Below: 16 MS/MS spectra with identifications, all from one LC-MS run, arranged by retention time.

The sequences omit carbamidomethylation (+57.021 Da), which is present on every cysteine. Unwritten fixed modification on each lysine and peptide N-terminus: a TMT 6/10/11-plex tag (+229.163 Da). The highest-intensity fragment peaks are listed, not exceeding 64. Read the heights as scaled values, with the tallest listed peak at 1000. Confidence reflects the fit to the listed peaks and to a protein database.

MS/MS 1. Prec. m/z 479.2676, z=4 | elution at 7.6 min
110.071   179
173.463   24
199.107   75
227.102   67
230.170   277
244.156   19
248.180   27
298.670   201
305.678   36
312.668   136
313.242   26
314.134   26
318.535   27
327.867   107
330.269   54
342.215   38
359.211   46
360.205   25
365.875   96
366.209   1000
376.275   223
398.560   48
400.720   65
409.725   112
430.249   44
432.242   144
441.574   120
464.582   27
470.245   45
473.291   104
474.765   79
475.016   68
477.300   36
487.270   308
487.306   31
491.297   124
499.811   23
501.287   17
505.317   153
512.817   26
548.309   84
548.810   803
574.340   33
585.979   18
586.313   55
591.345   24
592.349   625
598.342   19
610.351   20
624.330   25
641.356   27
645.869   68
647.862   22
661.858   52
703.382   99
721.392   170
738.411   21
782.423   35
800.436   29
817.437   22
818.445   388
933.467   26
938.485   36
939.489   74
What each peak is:
* 366.209 = b6 3+
* 548.810 = b6 2+
* 592.349 = y3
* 818.445 = y5
* 487.270 = b3
* 230.170 = whole tag
* 376.275 = y1
* 110.071 = immonium H
* 721.392 = y4
* 505.317 = y2
* 312.668 = b4 2+
* 491.297 = b5 2+
* 441.574 = b8 3+
* 409.725 = y5 2+
* 327.867 = b5 3+
* 473.291 = int KD
* 703.382 = y4-H2O
* 474.765 = prec-H2O 4+
* 199.107 = int PE-CO
* 645.869 = y7 2+
* 475.016 = prec-NH3 4+
* 227.102 = int PE
* 400.720 = y5-H2O 2+
* 661.858 = b8 2+
* 398.560 = b7 3+
* 359.211 = b1
* 430.249 = b2
* 574.340 = y3-H2O
* 487.306 = y2-H2O
* 800.436 = y5-H2O
* 933.467 = y6
* 314.134 = int PES
* 624.330 = b4
* 610.351 = int HKD
* 244.156 = y2-H2O 2+
Proposed sequence: EAGHKDPESEK
Probability: 0.99
Share of listed intensity explained: 81%
Measured neutral mass: 1913.041 Da

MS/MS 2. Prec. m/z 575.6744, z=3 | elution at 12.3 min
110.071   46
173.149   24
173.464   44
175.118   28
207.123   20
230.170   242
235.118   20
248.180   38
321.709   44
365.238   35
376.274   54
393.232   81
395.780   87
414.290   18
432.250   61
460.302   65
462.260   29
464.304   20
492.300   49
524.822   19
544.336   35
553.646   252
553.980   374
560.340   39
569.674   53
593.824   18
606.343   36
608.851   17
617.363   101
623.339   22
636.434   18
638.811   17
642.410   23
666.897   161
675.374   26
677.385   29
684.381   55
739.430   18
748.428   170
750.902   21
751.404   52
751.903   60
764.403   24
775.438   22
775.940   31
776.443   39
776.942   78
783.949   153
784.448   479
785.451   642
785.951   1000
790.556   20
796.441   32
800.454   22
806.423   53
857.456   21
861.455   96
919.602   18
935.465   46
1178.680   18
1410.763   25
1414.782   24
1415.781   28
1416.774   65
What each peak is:
* 230.170 = whole tag
* 666.897 = y8 2+
* 617.363 = y7 2+
* 395.780 = y3 2+
* 393.232 = b1
* 460.302 = y4 2+
* 376.274 = y1
* 806.423 = b5
* 569.674 = prec-H2O 3+
* 492.300 = b2
* 935.465 = b6
* 560.340 = y6 2+
* 606.343 = b3
* 365.238 = a1
* 677.385 = b4
* 675.374 = b8 2+
* 790.556 = y3
* 464.304 = a2
* 524.822 = y5 2+
* 919.602 = y4
* 608.851 = y7-NH3 2+
Proposed sequence: YVNAEEGKK
Probability: 0.99
Share of listed intensity explained: 22%
Measured neutral mass: 1724.001 Da

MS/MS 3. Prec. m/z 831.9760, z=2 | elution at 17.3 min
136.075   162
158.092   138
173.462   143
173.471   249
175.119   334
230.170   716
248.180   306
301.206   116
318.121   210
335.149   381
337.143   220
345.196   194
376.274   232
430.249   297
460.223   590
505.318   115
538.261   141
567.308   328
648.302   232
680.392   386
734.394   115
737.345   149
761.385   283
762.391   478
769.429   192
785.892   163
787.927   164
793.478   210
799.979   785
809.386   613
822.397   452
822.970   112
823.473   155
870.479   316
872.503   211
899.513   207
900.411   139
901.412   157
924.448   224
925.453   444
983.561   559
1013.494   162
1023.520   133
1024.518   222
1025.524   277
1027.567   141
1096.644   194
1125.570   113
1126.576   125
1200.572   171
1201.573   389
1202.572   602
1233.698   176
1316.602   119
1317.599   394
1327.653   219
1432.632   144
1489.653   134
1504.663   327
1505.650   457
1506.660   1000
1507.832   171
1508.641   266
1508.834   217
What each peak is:
* 230.170 = whole tag
* 983.561 = y6
* 680.392 = b4
* 567.308 = b3
* 870.479 = y5
* 430.249 = b2
* 376.274 = y1
* 793.478 = b5
* 1096.644 = y7
* 769.429 = y4
* 1233.698 = y8
* 136.075 = immonium Y
* 823.473 = prec-H2O 2+ iso1
* 301.206 = b1
* 505.318 = y2
* 822.970 = prec-H2O 2+
Proposed sequence: AEHILTTYEK
Probability: 0.99
Share of listed intensity explained: 24%
Measured neutral mass: 1661.937 Da

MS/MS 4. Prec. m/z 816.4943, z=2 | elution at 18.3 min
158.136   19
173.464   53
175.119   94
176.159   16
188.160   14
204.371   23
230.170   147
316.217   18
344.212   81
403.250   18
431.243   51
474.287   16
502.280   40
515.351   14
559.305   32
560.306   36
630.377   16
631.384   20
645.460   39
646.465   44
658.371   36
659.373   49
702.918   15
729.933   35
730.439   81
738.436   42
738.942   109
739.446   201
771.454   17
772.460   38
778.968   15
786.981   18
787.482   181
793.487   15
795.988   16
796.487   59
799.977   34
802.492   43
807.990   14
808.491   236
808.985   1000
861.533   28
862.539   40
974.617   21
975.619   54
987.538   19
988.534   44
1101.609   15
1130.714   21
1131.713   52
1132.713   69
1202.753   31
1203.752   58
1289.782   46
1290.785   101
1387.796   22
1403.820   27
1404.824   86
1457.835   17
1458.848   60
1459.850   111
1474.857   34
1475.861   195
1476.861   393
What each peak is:
* 230.170 = whole tag
* 175.119 = y1
* 344.212 = b1
* 431.243 = b2
* 502.280 = b3
* 645.460 = y3
* 658.371 = b5
* 559.305 = b4
* 861.533 = y5
* 974.617 = y6
* 1130.714 = y8
* 316.217 = a1
* 403.250 = a2
* 771.454 = b6
* 630.377 = a5
* 474.287 = a3
* 515.351 = y2-NH3
Proposed sequence: NSAGVLSEIKR
Probability: 0.90
Share of listed intensity explained: 15%
Measured neutral mass: 1630.974 Da

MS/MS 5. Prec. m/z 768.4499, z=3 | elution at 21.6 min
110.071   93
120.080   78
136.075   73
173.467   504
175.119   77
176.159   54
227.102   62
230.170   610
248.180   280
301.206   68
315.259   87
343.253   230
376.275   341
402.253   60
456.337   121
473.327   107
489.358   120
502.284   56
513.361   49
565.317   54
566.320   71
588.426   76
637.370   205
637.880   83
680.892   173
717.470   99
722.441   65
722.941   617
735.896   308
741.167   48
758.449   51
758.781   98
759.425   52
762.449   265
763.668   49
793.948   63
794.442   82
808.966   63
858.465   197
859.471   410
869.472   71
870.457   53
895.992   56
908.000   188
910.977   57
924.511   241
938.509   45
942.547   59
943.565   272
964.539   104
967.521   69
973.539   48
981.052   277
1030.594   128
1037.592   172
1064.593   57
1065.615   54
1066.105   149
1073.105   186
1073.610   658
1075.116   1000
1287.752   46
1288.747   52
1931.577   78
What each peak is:
* 722.941 = y9 2+
* 230.170 = whole tag
* 859.471 = b7
* 376.275 = y1
* 981.052 = y15 2+
* 943.565 = y6
* 762.449 = prec-H2O 3+
* 924.511 = y14 2+
* 343.253 = b1
* 637.370 = b9 2+
* 858.465 = b13 2+
* 908.000 = b14 2+
* 680.892 = b10 2+
* 1030.594 = y7
* 456.337 = b2
* 489.358 = y2
* 964.539 = b15 2+
* 717.470 = y4
* 315.259 = a1
* 588.426 = y3
* 793.948 = b12 2+
* 808.966 = y11 2+
* 227.102 = int PE
* 895.992 = y13 2+
* 513.361 = b3
Proposed sequence: LLGSSGDGKSPEEVIK
Probability: 0.99
Share of listed intensity explained: 49%
Measured neutral mass: 2302.328 Da

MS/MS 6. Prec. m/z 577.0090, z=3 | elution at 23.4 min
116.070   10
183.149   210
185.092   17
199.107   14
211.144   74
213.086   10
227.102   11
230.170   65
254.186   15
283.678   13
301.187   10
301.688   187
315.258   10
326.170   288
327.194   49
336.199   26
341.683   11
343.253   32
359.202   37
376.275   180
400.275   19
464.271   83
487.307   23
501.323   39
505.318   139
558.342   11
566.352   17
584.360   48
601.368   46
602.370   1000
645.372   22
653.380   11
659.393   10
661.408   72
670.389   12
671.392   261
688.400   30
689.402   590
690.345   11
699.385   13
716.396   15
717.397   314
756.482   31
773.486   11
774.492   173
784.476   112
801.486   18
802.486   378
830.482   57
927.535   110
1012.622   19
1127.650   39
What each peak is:
* 602.370 = b4
* 689.402 = b5
* 802.486 = b6
* 717.397 = y4
* 326.170 = int PID
* 671.392 = b5-H2O
* 183.149 = int IP-CO
* 301.688 = y3 2+
* 376.275 = y1
* 774.492 = a6
* 505.318 = y2
* 784.476 = b6-H2O
* 927.535 = y6
* 464.271 = y6 2+
* 211.144 = int IP
* 661.408 = a5
* 230.170 = whole tag
* 830.482 = y5
* 584.360 = b4-H2O
* 1127.650 = b9
* 501.323 = b3
* 359.202 = y4 2+
* 343.253 = b1
* 487.307 = y2-H2O
* 400.275 = b2
* 1012.622 = b8
* 185.092 = int DP-CO
* 199.107 = int PE-CO
* 699.385 = y4-H2O
* 227.102 = int PE
* 315.258 = a1
* 213.086 = int DP
Proposed sequence: IGTTSIPIDPEK
Probability: 0.99
Share of listed intensity explained: 92%
Measured neutral mass: 1728.005 Da

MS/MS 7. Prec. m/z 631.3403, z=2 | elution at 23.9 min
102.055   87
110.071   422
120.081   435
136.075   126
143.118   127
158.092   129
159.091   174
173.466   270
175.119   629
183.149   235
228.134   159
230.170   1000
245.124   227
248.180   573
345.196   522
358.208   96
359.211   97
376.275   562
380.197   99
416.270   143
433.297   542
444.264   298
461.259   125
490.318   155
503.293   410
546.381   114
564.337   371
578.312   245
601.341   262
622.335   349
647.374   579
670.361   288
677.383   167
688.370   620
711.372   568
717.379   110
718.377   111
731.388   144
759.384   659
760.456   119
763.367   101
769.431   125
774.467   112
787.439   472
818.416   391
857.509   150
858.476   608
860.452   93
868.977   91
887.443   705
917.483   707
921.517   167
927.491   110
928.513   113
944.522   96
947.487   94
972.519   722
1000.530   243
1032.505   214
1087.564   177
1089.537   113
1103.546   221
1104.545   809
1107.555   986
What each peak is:
* 230.170 = whole tag
* 917.483 = y7
* 887.443 = b5
* 759.384 = b4
* 175.119 = y1
* 345.196 = b1
* 503.293 = y4
* 818.416 = y6
* 622.335 = prec-H2O 2+
* 444.264 = b2
* 1000.530 = b6
* 245.124 = y2-NH3
* 1087.564 = b7
* 159.091 = immonium W
* 731.388 = a4
* 416.270 = a2
* 158.092 = y1-NH3
* 358.208 = y3-NH3
* 102.055 = immonium E
Proposed sequence: DVWEQLSR
Probability: 0.99
Share of listed intensity explained: 36%
Measured neutral mass: 1260.666 Da

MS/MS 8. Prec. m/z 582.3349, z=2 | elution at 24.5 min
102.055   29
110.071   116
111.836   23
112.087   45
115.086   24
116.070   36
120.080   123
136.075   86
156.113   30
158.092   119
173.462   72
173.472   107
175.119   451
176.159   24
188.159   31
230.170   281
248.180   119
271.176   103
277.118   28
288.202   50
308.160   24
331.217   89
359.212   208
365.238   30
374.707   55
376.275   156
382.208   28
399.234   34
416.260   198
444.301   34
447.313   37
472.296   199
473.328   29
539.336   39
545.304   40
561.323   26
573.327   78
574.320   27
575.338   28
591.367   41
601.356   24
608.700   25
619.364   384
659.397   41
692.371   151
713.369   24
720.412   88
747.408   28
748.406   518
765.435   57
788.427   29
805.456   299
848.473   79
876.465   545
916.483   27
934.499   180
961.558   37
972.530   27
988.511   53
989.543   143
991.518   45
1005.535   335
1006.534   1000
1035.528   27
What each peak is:
* 876.465 = b5
* 748.406 = b4
* 175.119 = y1
* 619.364 = b3
* 805.456 = y6
* 230.170 = whole tag
* 359.212 = b1
* 472.296 = b2
* 416.260 = y3
* 692.371 = y5
* 989.543 = b6
* 120.080 = immonium F
* 158.092 = y1-NH3
* 271.176 = y2-NH3
* 331.217 = a1
* 720.412 = a4
* 848.473 = a5
* 573.327 = prec-H2O 2+
* 288.202 = y2
* 112.087 = immonium R-NH3
* 591.367 = a3
* 545.304 = y4
* 961.558 = a6
* 399.234 = y3-NH3
* 444.301 = a2
* 102.055 = immonium E
* 788.427 = y6-NH3
* 277.118 = int FE
* 972.530 = b6-NH3
* 601.356 = b3-H2O
Proposed sequence: ELFEQLR
Probability: 0.99
Share of listed intensity explained: 60%
Measured neutral mass: 1162.655 Da

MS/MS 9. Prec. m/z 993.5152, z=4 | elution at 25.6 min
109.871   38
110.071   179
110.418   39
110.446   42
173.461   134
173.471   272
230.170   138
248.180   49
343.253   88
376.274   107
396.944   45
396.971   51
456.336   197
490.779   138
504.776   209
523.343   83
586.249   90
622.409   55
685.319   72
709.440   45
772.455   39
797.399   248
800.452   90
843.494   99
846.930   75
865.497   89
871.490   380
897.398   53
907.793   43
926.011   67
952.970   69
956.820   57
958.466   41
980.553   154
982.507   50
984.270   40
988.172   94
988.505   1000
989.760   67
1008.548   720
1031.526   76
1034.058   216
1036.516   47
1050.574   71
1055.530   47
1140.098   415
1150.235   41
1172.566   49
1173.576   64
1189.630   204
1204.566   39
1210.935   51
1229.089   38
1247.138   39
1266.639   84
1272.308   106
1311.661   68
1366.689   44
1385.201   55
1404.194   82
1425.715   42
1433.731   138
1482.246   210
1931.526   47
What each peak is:
* 988.505 = y23 3+
* 1008.548 = b7
* 1140.098 = y17 2+
* 871.490 = b6
* 797.399 = b12 2+
* 1034.058 = y15 2+
* 1482.246 = y23 2+
* 504.776 = b7 2+
* 1189.630 = y18 2+
* 456.336 = b2
* 110.071 = immonium H
* 980.553 = a7
* 1433.731 = y22 2+
* 230.170 = whole tag
* 376.274 = y1
* 843.494 = a6
* 800.452 = b5
* 586.249 = int PPFED
* 865.497 = y6
* 343.253 = b1
* 523.343 = y2
* 846.930 = b13 2+
* 685.319 = int PPFEDV
* 1050.574 = y8
* 952.970 = b15 2+
* 1311.661 = y20 2+
* 926.011 = y13 2+
* 622.409 = y3
* 1385.201 = y21 2+
* 1172.566 = y28 3+
* 907.793 = b20 3+
* 1150.235 = b28 3+
* 1247.138 = y19 2+
* 772.455 = a5
Proposed sequence: ILPSCAHPPFEDVPDSEKNESLGQGGEVFK
Probability: 0.99
Share of listed intensity explained: 74%
Measured neutral mass: 3970.032 Da

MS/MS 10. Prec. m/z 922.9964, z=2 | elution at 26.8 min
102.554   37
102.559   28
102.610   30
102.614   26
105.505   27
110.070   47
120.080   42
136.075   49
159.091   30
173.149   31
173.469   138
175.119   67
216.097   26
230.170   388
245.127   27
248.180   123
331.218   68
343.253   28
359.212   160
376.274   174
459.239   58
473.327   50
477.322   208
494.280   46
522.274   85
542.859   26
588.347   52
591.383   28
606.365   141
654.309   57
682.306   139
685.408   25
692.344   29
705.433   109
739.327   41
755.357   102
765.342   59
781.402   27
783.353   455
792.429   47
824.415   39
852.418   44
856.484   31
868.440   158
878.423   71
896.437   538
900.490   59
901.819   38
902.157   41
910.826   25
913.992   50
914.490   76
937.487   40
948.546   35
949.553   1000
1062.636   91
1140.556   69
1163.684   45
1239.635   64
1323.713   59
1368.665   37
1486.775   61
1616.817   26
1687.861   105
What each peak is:
* 949.553 = y6
* 896.437 = b5
* 783.353 = b4
* 230.170 = whole tag
* 477.322 = y2
* 376.274 = y1
* 359.212 = b1
* 868.440 = a5
* 606.365 = y3
* 682.306 = b3
* 705.433 = y4
* 755.357 = a4
* 1062.636 = y7
* 522.274 = b2
* 914.490 = prec-H2O 2+ iso1
* 878.423 = b5-H2O
* 1140.556 = b7
* 331.218 = a1
* 1239.635 = b8
* 1486.775 = y10
* 765.342 = b4-H2O
* 1323.713 = y9
* 654.309 = a3
* 913.992 = prec-H2O 2+
* 136.075 = immonium Y
* 494.280 = a2
* 1163.684 = y8
* 120.080 = immonium F
* 1368.665 = b9
* 245.127 = int PF
Proposed sequence: EYCTIPFVETK
Probability: 0.99
Share of listed intensity explained: 75%
Measured neutral mass: 1843.978 Da

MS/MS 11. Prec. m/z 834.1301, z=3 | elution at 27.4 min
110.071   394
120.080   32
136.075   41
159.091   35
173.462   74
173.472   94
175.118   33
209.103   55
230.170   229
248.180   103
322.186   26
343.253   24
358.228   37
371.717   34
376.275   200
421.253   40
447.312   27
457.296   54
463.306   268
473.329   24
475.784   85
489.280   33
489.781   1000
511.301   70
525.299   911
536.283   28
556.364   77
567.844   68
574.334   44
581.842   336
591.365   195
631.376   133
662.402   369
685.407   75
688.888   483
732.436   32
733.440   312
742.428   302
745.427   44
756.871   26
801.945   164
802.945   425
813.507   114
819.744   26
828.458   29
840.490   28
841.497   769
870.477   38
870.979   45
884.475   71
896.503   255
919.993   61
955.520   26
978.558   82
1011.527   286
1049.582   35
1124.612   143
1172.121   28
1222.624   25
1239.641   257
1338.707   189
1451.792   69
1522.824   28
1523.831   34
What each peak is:
* 489.781 = b7 2+
* 525.299 = b8 2+
* 841.497 = b6
* 688.888 = b11 2+
* 802.945 = b13 2+
* 110.071 = immonium H
* 662.402 = y4
* 581.842 = b9 2+
* 733.440 = y5
* 742.428 = b5
* 1011.527 = y7
* 463.306 = y2
* 1239.641 = y9
* 896.503 = y6
* 230.170 = whole tag
* 376.275 = y1
* 591.365 = y3
* 1338.707 = y10
* 1124.612 = y8
* 631.376 = b10 2+
* 813.507 = a6
* 978.558 = b7
* 556.364 = b3
* 685.407 = b4
* 884.475 = b14 2+
* 1451.792 = y11
* 919.993 = b15 2+
* 209.103 = int HA
* 457.296 = b2
* 870.979 = y14-H2O 2+
* 574.334 = y3-NH3
* 745.427 = b12 2+
* 136.075 = immonium Y
* 421.253 = int VHAI
* 358.228 = b1
* 1523.831 = y12 iso1
* 828.458 = prec-NH3 3+
* 1522.824 = y12
* 955.520 = b16 2+
* 322.186 = int HAI
Proposed sequence: QVVEGVHAIVDLDYAAQSK
Probability: 0.99
Share of listed intensity explained: 88%
Measured neutral mass: 2499.368 Da

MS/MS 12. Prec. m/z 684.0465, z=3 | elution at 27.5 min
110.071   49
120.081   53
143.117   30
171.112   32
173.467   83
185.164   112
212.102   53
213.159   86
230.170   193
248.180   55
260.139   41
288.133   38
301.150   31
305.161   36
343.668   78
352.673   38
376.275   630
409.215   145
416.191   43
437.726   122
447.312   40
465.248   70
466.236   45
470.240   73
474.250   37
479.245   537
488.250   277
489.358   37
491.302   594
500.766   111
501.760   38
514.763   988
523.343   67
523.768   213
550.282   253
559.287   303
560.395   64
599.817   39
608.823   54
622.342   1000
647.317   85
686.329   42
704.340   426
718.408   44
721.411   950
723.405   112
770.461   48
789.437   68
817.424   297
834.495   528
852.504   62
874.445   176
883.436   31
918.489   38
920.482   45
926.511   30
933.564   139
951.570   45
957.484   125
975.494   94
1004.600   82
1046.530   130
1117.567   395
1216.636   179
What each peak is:
* 622.342 = y3
* 721.411 = y4
* 376.275 = y1
* 491.302 = y2
* 834.495 = y5
* 704.340 = b5
* 1117.567 = b10
* 817.424 = b6
* 230.170 = whole tag
* 1216.636 = b11
* 874.445 = b7
* 933.564 = y6
* 1046.530 = b9
* 957.484 = b8-H2O
* 185.164 = int VI-CO
* 975.494 = b8
* 213.159 = int VI
* 647.317 = b4
* 1004.600 = y7
* 686.329 = b5-H2O
* 171.112 = int GL
* 301.150 = int GTAA
* 143.117 = int GL-CO
Proposed sequence: DSQSGLGTAAVIVMDK
Probability: 0.99
Share of listed intensity explained: 58%
Measured neutral mass: 2049.118 Da

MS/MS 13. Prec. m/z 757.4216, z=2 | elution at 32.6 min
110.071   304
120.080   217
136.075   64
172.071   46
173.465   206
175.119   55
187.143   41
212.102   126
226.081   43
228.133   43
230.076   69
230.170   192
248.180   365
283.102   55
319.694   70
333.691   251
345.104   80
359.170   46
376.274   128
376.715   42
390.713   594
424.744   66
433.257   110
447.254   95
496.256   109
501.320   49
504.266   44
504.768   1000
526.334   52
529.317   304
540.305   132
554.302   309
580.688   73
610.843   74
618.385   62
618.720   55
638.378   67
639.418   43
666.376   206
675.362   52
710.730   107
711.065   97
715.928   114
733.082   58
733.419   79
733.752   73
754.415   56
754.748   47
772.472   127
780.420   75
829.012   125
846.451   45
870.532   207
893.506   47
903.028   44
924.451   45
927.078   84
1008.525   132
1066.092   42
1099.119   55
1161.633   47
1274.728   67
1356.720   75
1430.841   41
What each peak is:
* 120.080 = immonium F
* 230.170 = whole tag
* 376.274 = y1
* 924.451 = b5
Proposed sequence: EMTWFLTK
Probability: 0.90
Share of listed intensity explained: 7%
Measured neutral mass: 1512.829 Da

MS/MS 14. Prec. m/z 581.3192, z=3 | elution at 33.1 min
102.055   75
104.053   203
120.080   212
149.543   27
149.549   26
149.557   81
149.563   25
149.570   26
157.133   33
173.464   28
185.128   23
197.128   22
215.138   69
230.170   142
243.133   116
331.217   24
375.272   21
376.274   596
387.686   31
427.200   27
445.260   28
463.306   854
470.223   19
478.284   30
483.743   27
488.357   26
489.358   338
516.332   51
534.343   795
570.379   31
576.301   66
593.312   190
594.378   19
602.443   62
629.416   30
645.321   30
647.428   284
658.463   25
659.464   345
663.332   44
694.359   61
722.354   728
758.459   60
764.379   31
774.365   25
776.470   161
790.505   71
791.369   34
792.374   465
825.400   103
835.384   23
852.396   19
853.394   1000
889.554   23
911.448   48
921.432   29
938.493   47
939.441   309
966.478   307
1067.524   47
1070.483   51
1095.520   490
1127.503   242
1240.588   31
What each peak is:
* 853.394 = b5
* 463.306 = y2
* 534.343 = y3
* 722.354 = b4
* 376.274 = y1
* 1095.520 = b7
* 966.478 = b6
* 647.428 = y4
* 120.080 = immonium F
* 104.053 = immonium M
* 593.312 = b3
* 776.470 = y5
* 230.170 = whole tag
* 243.133 = int LE
* 825.400 = a5
* 102.055 = immonium E
* 215.138 = int LE-CO
* 694.359 = a4
* 758.459 = y5-H2O
* 516.332 = y3-H2O
* 1067.524 = a7
* 157.133 = int LA-CO
* 629.416 = y4-H2O
* 478.284 = b2
* 331.217 = b1
* 889.554 = y6
* 835.384 = b5-H2O
* 185.128 = int LA
Proposed sequence: TFDEMLELASK
Probability: 0.99
Share of listed intensity explained: 71%
Measured neutral mass: 1740.936 Da

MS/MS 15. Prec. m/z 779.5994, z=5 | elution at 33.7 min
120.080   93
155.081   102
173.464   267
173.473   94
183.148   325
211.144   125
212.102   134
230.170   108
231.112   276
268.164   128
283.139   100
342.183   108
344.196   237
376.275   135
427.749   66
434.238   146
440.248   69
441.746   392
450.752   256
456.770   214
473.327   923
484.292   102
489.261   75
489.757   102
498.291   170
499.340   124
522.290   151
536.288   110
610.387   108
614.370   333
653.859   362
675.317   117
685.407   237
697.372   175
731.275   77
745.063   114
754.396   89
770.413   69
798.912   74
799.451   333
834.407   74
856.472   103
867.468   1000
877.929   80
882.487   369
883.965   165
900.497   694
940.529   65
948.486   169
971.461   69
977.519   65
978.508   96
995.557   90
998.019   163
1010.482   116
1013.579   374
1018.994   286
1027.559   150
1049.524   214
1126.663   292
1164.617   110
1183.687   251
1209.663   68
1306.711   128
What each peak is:
* 867.468 = y5
* 473.327 = y2
* 900.497 = b7
* 1013.579 = b8
* 882.487 = b7-H2O
* 653.859 = y9 2+
* 614.370 = b4
* 799.451 = b6
* 183.148 = int PI-CO
* 1126.663 = b9
* 1018.994 = y16 2+
* 1183.687 = b10
* 685.407 = b5
* 697.372 = y10 2+
* 434.238 = y5 2+
* 376.275 = y1
* 212.102 = int PN
* 1306.711 = y9
* 268.164 = int LGP
* 211.144 = int PI
* 499.340 = b3
* 675.317 = int PIMAFD
* 1010.482 = y16-NH3 2+
* 230.170 = whole tag
* 610.387 = y3
* 342.183 = int PIM
* 489.757 = y6-NH3 2+
* 155.081 = int GP
* 283.139 = int PNA
* 978.508 = y6-NH3
* 120.080 = immonium F
* 754.396 = y11 2+
* 877.929 = y13 2+
* 834.407 = y12 2+
* 440.248 = int PTLQ
* 770.413 = y4
* 1209.663 = y8
Proposed sequence: VGIDANTILGPIMAFDPNASCNSPTLQPCHPK
Probability: 0.99
Share of listed intensity explained: 67%
Measured neutral mass: 3892.961 Da

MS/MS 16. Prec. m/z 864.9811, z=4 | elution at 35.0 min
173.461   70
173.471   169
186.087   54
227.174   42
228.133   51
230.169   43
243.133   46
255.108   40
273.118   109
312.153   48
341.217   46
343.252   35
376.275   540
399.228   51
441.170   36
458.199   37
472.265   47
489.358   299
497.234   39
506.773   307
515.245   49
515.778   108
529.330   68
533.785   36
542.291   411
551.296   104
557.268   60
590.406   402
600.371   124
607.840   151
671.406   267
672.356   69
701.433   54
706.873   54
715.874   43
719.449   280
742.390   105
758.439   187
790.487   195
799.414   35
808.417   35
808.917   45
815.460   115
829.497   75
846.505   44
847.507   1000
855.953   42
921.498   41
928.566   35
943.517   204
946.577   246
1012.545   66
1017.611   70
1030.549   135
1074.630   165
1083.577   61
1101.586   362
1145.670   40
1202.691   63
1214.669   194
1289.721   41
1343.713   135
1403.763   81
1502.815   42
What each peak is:
* 847.507 = y6
* 376.275 = y1
* 590.406 = y3
* 1101.586 = b9
* 489.358 = y2
* 719.449 = y4
* 671.406 = b4
* 946.577 = y7
* 943.517 = b7
* 790.487 = y5
* 1214.669 = b10
* 758.439 = b5
* 1074.630 = y9
* 1030.549 = b8
* 1343.713 = b11
* 600.371 = b3
* 815.460 = b6
* 273.118 = int SGQ
* 1403.763 = y13
* 829.497 = y6-H2O
* 1017.611 = y8
* 529.330 = b2
* 1012.545 = b8-H2O
* 1202.691 = y11
* 1083.577 = b9-H2O
* 186.087 = int GQ
* 701.433 = y4-H2O
* 228.133 = int NI
* 341.217 = int NIL
* 243.133 = int LE
* 230.169 = whole tag
* 227.174 = int IL
* 1289.721 = y12
* 1145.670 = y10
* 255.108 = int SGQ-H2O
* 928.566 = y7-H2O
* 343.252 = b1
Proposed sequence: LWAASGQSALESANILLVNSGAGAVGAETLK
Probability: 0.99
Share of listed intensity explained: 72%
Measured neutral mass: 3455.895 Da

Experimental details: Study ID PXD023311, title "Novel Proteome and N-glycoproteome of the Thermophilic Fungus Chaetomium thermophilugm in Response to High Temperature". Sampled organism(s): Thermochaetoides thermophila. Sample conditions: strain: CGMCC 3.17990; material: mycelium; medium: CCM medium; time: 3 days growth; temperature: 30, 50 and 55 °C mixed in one TMT set; fraction: 1. Digestion protease: trypsin. Fragmentation: HCD; instrument: Q Exactive Plus.